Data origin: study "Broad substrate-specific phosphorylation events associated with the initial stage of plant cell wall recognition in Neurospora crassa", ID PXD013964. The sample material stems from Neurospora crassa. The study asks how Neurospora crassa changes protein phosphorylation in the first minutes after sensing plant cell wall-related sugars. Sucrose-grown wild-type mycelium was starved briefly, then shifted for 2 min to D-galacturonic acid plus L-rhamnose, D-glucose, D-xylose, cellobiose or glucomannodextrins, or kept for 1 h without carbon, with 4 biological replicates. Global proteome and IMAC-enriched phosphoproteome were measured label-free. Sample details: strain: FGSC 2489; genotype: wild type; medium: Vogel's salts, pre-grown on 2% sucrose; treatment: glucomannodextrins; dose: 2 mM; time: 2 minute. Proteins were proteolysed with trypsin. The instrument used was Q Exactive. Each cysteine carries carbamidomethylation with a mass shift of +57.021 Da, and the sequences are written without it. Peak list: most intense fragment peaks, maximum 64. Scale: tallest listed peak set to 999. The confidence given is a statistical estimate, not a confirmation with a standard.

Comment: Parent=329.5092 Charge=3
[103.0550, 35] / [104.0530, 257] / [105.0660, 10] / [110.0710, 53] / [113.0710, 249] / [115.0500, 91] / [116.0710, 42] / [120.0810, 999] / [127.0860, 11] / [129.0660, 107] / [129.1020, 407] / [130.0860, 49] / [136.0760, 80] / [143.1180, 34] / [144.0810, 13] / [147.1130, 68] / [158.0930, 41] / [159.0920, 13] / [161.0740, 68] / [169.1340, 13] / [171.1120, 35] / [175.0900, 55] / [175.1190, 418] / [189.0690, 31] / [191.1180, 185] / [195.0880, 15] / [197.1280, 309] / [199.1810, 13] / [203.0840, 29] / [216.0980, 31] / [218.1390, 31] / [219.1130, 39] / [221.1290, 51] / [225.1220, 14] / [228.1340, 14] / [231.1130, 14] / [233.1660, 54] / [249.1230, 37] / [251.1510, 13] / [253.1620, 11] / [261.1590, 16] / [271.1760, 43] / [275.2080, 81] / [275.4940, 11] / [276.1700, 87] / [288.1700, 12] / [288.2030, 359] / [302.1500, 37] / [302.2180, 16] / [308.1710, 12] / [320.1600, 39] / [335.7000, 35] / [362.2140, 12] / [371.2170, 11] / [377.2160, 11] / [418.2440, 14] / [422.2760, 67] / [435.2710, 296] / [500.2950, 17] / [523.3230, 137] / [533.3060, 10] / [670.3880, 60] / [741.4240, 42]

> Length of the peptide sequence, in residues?
Residue count: 9.

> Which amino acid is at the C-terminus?
It is lysine (K).

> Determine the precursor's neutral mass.
Subtract 1.00728 from the m/z and multiply the result by 3: 985.506 Da.

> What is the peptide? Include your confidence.
GGMAFTFKK (99%)

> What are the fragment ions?
- 120.08: immonium F
- 129.10: y1-H2O+
- 104.05: immonium M
- 523.32: y4+
- 115.05: b2+
- 275.21: y2+
- 147.11: y1+
- 422.28: y3+
- 670.39: y5+
- 130.09: y1-NH3+
- 741.42: y6+
- 320.16: internal-AFT
- 302.15: internal-AFT-H2O
- 335.70: y5++
- 362.21: y6-H2O++
- 371.22: y6++
- 377.22: internal-TFK
- 253.16: y4-H2O++